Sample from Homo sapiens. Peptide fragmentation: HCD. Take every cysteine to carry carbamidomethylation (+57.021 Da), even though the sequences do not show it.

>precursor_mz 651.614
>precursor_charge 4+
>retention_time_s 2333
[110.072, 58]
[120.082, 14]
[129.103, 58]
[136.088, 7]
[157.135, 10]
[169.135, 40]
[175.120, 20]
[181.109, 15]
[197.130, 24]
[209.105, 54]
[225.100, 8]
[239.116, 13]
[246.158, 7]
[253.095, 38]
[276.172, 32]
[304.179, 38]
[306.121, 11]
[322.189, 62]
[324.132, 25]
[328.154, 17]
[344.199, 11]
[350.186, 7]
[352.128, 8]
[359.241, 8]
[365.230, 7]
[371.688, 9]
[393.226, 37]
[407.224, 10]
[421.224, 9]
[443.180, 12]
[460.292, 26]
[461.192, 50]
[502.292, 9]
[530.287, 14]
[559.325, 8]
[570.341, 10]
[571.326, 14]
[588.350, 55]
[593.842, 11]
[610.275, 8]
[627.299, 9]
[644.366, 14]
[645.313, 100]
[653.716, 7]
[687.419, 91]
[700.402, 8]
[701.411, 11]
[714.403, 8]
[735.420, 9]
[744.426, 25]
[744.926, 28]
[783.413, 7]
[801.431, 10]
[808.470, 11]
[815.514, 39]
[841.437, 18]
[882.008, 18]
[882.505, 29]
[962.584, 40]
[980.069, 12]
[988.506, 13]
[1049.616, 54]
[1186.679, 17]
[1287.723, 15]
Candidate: ALHAHDPVFKSITHSFKVQTLAR 99%
Bonds covered: 19 of 22
From protein: Phytanoyl-CoA dioxygenase domain-containing protein 1 (PHYHD1, Q5SRE7)
Location: 106-128
Measured neutral mass: 2602.427 Da
Residues whose order the peaks leave open: A1-H3, S11-I12
Peak labels: H immonium = 110.072, F immonium = 120.082, a2 = 157.135, internal PV-CO = 169.135, y1 = 175.120, internal HA-CO = 181.109, internal PV = 197.130, internal HA = 209.105, internal HS = 225.100, internal TH = 239.116, y2 = 246.158, internal HD = 253.095, internal FK = 276.172, b3-H2O = 304.179, b3 = 322.189, internal AHD = 324.132, internal PVF = 344.199, y3 = 359.241, a4 = 365.230, b7 2+ = 371.688, b4 = 393.226, b8 2+ = 421.224, y4 = 460.292, internal HAHD = 461.192, a5 = 502.292, b5 = 530.287, internal PVFKS = 559.325, y5-H2O = 570.341, y5-NH3 = 571.326, y5 = 588.350, y10 2+ = 593.842, b6-H2O = 627.299, y11 2+ = 644.366, b6 = 645.313, y17 3+ = 653.716, y6 = 687.419, y13-H2O 2+ = 735.420, y13 2+ = 744.426, y13 2+ isotope = 744.926, y14 2+ = 808.470, y7 = 815.514, b8 = 841.437, y15 2+ = 882.008, y15 2+ isotope = 882.505, y8 = 962.584, y17 2+ = 980.069, b9 = 988.506, y9 = 1049.616, y10 = 1186.679, y11 = 1287.723